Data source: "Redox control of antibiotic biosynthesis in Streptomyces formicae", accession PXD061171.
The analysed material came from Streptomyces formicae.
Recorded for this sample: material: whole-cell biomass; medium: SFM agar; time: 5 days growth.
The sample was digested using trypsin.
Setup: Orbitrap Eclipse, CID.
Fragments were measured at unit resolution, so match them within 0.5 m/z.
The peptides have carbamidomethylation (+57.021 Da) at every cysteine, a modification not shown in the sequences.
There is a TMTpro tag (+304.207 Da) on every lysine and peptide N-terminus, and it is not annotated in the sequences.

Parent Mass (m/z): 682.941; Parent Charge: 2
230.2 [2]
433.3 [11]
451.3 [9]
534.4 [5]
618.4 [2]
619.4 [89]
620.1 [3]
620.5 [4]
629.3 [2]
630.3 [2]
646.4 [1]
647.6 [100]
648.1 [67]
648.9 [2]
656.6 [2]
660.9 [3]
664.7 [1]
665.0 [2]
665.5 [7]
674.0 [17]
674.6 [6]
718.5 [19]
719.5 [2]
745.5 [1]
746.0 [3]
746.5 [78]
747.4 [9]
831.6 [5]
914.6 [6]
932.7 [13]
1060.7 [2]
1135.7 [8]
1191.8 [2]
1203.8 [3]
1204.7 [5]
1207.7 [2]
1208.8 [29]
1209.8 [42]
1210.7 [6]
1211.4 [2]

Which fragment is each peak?
451.3 is y1, 718.5 is y4, 831.6 is y5, 932.7 is y6, 433.3 is b1, 534.4 is b2, 647.6 is b3, 746.5 is b4, 914.6 is b6, 619.4 is y3 or a3, 674.0 is parent-H2O(2+), 719.5 is y4 isotope, 747.4 is b4 isotope

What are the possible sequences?
QTLVPAK
Conf.: 99%